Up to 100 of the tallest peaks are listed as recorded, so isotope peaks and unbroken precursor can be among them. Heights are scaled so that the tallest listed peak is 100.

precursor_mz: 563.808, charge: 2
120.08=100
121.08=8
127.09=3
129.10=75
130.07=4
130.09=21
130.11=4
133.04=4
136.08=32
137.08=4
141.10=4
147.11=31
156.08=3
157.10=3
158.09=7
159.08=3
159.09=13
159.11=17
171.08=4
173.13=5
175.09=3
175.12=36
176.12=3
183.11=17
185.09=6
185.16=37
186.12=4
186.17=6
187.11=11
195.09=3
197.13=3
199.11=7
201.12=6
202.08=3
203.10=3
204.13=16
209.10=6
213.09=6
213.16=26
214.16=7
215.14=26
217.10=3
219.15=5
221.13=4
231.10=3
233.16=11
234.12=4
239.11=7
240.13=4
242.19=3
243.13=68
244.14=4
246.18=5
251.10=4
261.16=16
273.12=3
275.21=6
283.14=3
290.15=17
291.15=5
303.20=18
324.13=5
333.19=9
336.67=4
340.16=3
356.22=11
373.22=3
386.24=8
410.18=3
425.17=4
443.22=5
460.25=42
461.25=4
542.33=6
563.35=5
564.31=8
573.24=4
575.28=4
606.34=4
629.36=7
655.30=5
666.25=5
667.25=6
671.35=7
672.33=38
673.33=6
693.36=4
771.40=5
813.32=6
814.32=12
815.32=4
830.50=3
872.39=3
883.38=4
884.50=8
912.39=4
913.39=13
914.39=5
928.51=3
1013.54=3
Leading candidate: IELVPN[Deamidated]SPTR
Chance of being right: 99%
Modifications: deamidation on N6
Calculated monoisotopic mass: 1125.6030 Da
Bonds covered: 8 of 9
Protein: Thioredoxin reductase (trxB, Q73PQ4)
Location: 86-95
Protein's organism: Treponema denticola
Measured neutral mass: 1125.601 Da
Peak annotations: 158.09 -> y1-NH3, 175.12 -> y1, 176.12 -> y1 isotope, 215.14 -> a2, 243.13 -> b2, 244.14 -> b2 isotope, 336.67 -> y6 2+, 356.22 -> b3, 373.22 -> y3, 443.22 -> y4-NH3, 460.25 -> y4, 461.25 -> y4 isotope, 575.28 -> y5, 655.30 -> y6-NH3, 672.33 -> y6, 673.33 -> y6 isotope, 771.40 -> y7, 1013.54 -> y9

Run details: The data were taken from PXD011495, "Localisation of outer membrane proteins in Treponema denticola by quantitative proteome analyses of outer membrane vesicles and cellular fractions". The sample was prepared from Treponema denticola ATCC 35405. SDS-PAGE for 6 min, in-gel trypsin digestion, Orbitrap (Q Exactive) LC-MS/MS, label-free quantification with MaxQuant. The sample: strain: ATCC 35405. Protease: trypsin. Instrument = Q Exactive.